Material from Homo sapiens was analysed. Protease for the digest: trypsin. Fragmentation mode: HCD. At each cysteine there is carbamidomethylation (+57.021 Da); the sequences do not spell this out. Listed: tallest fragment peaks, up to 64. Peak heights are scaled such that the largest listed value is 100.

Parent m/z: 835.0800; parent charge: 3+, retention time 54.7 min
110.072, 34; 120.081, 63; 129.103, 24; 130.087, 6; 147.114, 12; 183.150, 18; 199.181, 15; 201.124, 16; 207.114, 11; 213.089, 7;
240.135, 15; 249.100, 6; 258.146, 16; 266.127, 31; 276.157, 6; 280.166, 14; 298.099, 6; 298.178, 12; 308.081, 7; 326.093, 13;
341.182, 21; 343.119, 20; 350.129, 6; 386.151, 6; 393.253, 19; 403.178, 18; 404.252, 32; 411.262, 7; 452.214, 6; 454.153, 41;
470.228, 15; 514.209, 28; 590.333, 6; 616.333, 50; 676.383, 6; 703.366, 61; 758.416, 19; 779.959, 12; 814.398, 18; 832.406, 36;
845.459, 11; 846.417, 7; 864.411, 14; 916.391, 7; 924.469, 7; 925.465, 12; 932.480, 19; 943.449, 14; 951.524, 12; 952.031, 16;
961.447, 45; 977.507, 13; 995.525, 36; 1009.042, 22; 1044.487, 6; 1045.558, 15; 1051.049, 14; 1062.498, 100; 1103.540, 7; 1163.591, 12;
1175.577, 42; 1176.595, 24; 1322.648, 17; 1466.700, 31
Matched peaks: 110.07 = immonium H | 120.08 = immonium F | 129.10 = y1-H2O | 130.09 = y1-NH3 | 147.11 = y1 | 201.12 = int(IS) | 213.09 = int(PD) | 258.15 = y2-H2O | 266.13 = int(HQ) | 276.16 = y2 | 280.17 = int(PIS-H2O) | 298.18 = int(PIS) | 341.18 = int(PDK) | 404.25 = y3 | 411.26 = int(PISL) | 470.23 = int(PDKE) | 616.33 = y5 | 703.37 = y6 | 814.40 = y7-H2O | 832.41 = y7 | 943.45 = y8-H2O | 961.45 = y8 | 995.53 = y18^2+ | 1044.49 = y9-H2O | 1051.05 = y19-NH3^2+ | 1062.50 = y9 | 1175.58 = y10 | 1322.65 = y11 | 1466.70 = y13
Match: CSHQPISLLGSFLTEESPDKEK selected as M+1 (good)
Modified residues: only the fixed ones | Monoisotopic mass: 2501.2108 Da | Intensity explained: 62% | Cleavages seen: 12 of 21 | Observed mass: 2502.218 Da (M+1 peak)